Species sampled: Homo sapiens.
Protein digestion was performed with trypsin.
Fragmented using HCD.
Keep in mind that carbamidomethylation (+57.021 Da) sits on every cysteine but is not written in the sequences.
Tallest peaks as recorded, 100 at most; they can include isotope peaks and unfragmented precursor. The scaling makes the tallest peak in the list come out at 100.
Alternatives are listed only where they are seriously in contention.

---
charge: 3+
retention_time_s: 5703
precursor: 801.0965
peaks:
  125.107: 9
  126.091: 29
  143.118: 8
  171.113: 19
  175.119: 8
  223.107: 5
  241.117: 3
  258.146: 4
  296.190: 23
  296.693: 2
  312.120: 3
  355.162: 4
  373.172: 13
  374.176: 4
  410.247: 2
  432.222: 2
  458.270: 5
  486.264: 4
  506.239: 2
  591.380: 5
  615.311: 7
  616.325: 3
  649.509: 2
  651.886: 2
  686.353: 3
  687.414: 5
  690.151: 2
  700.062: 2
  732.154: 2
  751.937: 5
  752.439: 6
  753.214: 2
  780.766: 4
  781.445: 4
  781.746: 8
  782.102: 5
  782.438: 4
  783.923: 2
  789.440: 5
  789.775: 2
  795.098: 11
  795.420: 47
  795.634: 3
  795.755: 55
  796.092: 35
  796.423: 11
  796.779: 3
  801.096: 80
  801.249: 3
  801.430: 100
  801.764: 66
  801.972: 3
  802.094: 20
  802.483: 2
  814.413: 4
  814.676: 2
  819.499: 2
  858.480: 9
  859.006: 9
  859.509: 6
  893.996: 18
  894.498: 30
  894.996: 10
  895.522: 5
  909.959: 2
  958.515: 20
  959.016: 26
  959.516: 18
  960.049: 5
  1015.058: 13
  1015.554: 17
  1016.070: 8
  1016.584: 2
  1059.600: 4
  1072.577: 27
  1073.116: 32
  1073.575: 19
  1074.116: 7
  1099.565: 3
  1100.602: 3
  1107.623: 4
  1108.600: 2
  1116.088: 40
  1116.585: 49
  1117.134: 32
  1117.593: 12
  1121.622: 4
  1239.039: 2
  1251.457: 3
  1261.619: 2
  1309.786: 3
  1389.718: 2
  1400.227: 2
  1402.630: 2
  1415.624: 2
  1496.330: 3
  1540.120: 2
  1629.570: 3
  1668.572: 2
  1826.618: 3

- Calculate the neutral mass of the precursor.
  The neutral mass is 2400.268 Da, from (m/z − 1.00728) × 3.

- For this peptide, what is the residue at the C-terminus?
  It is arginine (R).

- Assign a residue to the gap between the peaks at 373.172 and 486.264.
  The observed gap, 113.092, agrees with the residue mass of leucine or isoleucine (L/I), 113.084.

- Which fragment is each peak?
  175.119 -> y1 +R; 591.380 -> y4 +FLR; 296.190 -> y4 2+; 819.499 -> y6 +ID; 410.247 -> y6 2+; 651.886 -> y10 2+; 687.414 -> y11 2+ +A; 858.480 -> y14 2+ +NVE; 893.996 -> y15 2+ +A; 958.515 -> y16 2+ +E; 1015.058 -> y17 2+ +L; 1072.577 -> y18 2+ +D; 1116.088 -> y19 2+ +S; 171.113 -> b1 +[+42.0106]-K; 258.146 -> b2 +S; 373.172 -> b3 +D; 486.264 -> b4 +L; 615.311 -> b5 +E; 241.117 -> b2-NH3; 355.162 -> b3-H2O; 506.239 -> b9-NH3 2+; 143.118 -> a1; 795.098 -> prec-H2O 3+; 795.420 -> prec-NH3 3+; 801.096 -> prec 3+; 296.693 -> y4 2+ isotope; 374.176 -> b3 isotope; 795.755 -> prec-NH3 3+ isotope; 796.092 -> prec-NH3 3+ 2nd isotope; 796.423 -> prec-NH3 3+ 3rd isotope; 801.430 -> prec 3+ isotope; 801.764 -> prec 3+ 2nd isotope; 802.094 -> prec 3+ 3rd isotope; 894.498 -> y15 2+ isotope; 894.996 -> y15 2+ 2nd isotope; 959.016 -> y16 2+ isotope; 959.516 -> y16 2+ 2nd isotope; 1015.554 -> y17 2+ isotope; 1116.585 -> y19 2+ isotope

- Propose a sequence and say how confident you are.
  [+42.0106]-KSDLEANVEALIQEIDFLRR (0.98)

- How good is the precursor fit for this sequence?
  The calculated m/z is 801.0956, so the error is +1.2 ppm.